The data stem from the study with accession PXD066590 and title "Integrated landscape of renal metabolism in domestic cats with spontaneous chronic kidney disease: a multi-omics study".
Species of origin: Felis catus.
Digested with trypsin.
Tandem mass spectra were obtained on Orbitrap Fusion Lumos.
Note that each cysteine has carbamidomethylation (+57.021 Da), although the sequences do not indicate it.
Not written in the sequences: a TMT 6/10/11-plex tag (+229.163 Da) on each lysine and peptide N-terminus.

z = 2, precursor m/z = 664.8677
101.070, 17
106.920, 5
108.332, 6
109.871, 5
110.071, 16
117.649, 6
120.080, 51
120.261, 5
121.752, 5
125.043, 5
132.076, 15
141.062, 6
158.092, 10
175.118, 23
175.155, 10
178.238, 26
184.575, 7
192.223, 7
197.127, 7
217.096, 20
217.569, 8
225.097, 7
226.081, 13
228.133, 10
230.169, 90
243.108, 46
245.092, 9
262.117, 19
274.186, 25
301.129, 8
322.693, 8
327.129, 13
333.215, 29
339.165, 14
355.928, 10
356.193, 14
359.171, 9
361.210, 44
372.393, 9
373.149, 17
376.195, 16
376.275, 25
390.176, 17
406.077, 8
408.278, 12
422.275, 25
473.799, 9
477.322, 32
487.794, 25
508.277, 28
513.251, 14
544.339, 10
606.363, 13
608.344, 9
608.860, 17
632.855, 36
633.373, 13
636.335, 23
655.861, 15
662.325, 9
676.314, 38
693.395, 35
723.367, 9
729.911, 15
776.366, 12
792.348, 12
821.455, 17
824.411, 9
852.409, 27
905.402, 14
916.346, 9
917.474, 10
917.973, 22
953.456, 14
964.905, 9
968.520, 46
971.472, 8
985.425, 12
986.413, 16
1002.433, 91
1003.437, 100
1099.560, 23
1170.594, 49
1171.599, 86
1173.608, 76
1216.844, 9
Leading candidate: MFQSETK
Reliability: confident, 99%
Alternative assignments: -
Mods: only the fixed ones; Theoretical neutral mass: 1327.7212 Da; Error: -0.2 ppm; Intensity explained: 30%; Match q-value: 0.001; Protein's organism: Felis catus; Stretches of unproven order: none
Fragment matches:
| m/z | ion |
|---|---|
| 376.275 | y1 |
| 477.322 | y2 |
| 606.363 | y3 |
| 693.395 | y4 |
| 821.455 | y5 |
| 968.520 | y6 |
| 361.210 | b1 |
| 508.277 | b2 |
| 636.335 | b3 |
| 723.367 | b4 |
| 852.409 | b5 |
| 953.456 | b6 |
| 333.215 | a1 |
| 608.344 | a3 |
| 824.411 | a5 |
| 655.861 | precursor-H2O++ |
| 101.070 | immonium Q |
| 120.080 | immonium F |
| 230.169 | cleaved tag |